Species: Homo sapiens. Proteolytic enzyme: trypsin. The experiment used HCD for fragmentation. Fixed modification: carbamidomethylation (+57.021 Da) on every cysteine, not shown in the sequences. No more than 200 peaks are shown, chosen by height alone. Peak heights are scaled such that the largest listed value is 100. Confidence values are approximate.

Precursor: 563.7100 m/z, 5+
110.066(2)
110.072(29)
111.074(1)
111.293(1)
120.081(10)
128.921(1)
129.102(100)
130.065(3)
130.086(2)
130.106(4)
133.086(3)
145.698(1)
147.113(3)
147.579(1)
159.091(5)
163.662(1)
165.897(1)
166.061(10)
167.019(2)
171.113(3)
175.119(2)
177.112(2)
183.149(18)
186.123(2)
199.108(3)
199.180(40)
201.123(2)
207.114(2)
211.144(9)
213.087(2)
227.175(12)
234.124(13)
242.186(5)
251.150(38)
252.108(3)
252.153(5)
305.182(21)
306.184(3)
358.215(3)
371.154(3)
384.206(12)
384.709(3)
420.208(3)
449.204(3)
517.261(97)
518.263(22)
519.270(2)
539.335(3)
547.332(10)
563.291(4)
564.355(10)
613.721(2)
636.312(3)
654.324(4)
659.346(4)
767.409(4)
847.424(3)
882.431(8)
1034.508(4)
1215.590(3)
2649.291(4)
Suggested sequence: LLKPTWVNHNGKPIFSVDIHPDGTK at M+1
Probability correct: 85%
Not ruled out: LLKPTWVNHN(deam)GKPIFSVDIHPDGTK, probability 5%
The extra dalton could be deamidation or an isotope peak.
PTMs: none; Molecular formula: C130H201N35O35; Calculated monoisotopic mass: 2812.5024 Da; Species: Homo sapiens
Fragment assignments under the best match:
- immonium H, 110.072
- immonium H isotope, 111.074
- immonium F, 120.081
- y1-H2O+, 129.102
- y1-NH3+, 130.086
- y1-H2O+ isotope, 130.106
- y1+, 147.113
- immonium W, 159.091
- int(PT-CO), 171.113
- int(PI-CO), 183.149
- int(GK), 186.123
- int(PT), 199.108
- a2+, 199.180
- int(PI), 211.144
- int(PD), 213.087
- b2+, 227.175
- int(LK), 242.186
- int(IH), 251.150
- int(NH), 252.108
- int(IH) isotope, 252.153
- y3+, 305.182
- y3+ isotope, 306.184
- int(PIF), 358.215
- int(PDGT), 371.154
- y7++, 384.206
- y7++ isotope, 384.709
- y4+, 420.208
- int(FSVD), 449.204
- y5+, 517.261
- y5+ isotope, 518.263
- y5+ 2nd isotope, 519.270
- y6-H2O+, 636.312
- y6+, 654.324
- y7+, 767.409
- y8+, 882.431
- y11+, 1215.590